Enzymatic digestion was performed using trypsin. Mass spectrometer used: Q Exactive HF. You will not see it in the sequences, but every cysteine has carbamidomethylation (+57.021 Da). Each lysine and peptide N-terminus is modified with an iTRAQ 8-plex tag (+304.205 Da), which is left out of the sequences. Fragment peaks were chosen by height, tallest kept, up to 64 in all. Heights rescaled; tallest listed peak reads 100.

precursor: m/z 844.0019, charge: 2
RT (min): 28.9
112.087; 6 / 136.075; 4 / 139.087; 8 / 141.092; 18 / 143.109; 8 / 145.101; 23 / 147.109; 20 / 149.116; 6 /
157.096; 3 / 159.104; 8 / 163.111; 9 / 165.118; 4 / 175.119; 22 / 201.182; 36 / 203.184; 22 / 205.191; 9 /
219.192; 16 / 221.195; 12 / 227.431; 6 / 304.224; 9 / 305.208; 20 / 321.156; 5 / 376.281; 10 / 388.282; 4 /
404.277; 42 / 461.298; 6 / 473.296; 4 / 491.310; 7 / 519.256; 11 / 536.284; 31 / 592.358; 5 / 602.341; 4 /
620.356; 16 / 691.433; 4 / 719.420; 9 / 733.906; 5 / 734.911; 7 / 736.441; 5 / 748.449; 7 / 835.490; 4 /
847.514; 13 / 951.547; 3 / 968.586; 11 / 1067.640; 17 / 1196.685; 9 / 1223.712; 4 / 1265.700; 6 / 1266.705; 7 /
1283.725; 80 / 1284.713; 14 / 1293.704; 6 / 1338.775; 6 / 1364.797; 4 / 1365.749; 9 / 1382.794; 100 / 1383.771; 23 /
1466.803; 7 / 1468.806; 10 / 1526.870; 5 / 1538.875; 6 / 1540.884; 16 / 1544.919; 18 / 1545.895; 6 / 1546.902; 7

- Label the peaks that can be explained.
  175.119 y1; 536.284 y4; 968.586 y5; 1067.640 y6; 1196.685 y7; 1283.725 y8; 404.277 b1; 491.310 b2; 620.356 b3; 719.420 b4; 321.156 y2-NH3; 519.256 y4-NH3; 951.547 y5-NH3; 1265.700 y8-H2O; 1266.705 y8-NH3; 473.296 b2-H2O; 602.341 b3-H2O; 748.449 b8-NH3++; 376.281 a1; 592.358 a3; 835.490 parent-NH3++; 112.087 Imm-R-NH3; 136.075 Imm-Y

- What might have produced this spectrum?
  VSEVKPTYR, confident, 99%

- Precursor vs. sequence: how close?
  Referenced to the computed m/z of 844.0036, the error is -2.0 ppm.

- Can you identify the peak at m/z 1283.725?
  m/z 1283.725, ion y8, the last 8 residues (SEVKPTYR), charge 1+.

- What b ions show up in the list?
  b1, b2, b3 and b4.

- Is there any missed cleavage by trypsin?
  No site was missed.